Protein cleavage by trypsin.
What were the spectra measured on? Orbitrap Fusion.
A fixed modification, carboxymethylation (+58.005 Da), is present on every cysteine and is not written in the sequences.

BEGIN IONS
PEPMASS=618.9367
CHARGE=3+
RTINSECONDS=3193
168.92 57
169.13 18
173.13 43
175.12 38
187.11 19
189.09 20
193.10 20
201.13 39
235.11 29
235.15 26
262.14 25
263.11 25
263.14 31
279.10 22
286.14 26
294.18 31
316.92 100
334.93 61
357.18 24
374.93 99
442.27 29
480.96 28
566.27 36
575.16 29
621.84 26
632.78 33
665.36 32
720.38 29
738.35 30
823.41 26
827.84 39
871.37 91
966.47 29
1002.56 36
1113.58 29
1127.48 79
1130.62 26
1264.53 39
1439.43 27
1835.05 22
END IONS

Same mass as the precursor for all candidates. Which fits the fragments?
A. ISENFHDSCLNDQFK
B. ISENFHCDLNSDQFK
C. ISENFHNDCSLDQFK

It's B: ISENFHCDLNSDQFK. How many b and y ions does each candidate match? 7 for A, 9 for B and 7 for C.

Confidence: 0.99
Ions assigned:
294.18 → y2
738.35 → y6
966.47 → y8
1127.48 → y9
1264.53 → y10
632.78 → y10 2+
827.84 → y13 2+
871.37 → y14 2+
201.13 → b2
173.13 → a2